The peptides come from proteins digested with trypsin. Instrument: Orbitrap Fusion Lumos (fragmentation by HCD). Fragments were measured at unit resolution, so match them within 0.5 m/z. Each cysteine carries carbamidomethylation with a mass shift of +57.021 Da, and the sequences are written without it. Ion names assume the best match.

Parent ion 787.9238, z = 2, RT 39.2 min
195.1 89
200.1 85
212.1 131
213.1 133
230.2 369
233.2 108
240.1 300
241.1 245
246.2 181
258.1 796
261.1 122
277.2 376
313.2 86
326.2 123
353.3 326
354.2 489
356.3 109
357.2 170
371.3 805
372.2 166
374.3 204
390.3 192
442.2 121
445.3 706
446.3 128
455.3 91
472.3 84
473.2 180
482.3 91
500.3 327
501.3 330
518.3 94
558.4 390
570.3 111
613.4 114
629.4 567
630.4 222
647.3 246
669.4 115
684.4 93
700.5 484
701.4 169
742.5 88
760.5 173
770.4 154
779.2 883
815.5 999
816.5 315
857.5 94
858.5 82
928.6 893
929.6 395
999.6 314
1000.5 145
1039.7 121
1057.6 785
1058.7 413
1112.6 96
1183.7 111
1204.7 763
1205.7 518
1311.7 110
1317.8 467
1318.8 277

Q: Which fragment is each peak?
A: 246.2 [y2 +VK], 374.3 [y3 +Q], 445.3 [y4 +A], 558.4 [y5 +I], 629.4 [y6 +A], 700.5 [y7 +A], 815.5 [y8 +D], 928.6 [y9 +I], 1057.6 [y10 +E], 1204.7 [y11 +F], 1317.8 [y12 +L], 258.1 [b2 +QE], 371.3 [b3 +L], 518.3 [b4 +F], 647.3 [b5 +E], 760.5 [b6 +I], 356.3 [y3-H2O], 357.2 [y3-NH3], 1039.7 [y10-H2O], 240.1 [b2-H2O], 353.3 [b3-H2O], 354.2 [b3-NH3], 500.3 [b4-H2O], 501.3 [b4-NH3], 742.5 [b6-H2O], 857.5 [b7-H2O], 999.6 [b9-H2O], 1112.6 [b10-H2O], 1183.7 [b11-H2O], 1311.7 [b12-H2O], 230.2 [a2], 779.2 [precursor-H2O²⁺], 372.2 [b3+i], 446.3 [y4+i], 701.4 [y7+i], 816.5 [y8+i], 929.6 [y9+i], 1058.7 [y10+i], 1205.7 [y11+i], 1318.8 [y12+i]

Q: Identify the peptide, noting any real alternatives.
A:
* QELFEIDAAIAQVK (99%)

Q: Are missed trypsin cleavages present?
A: It has none.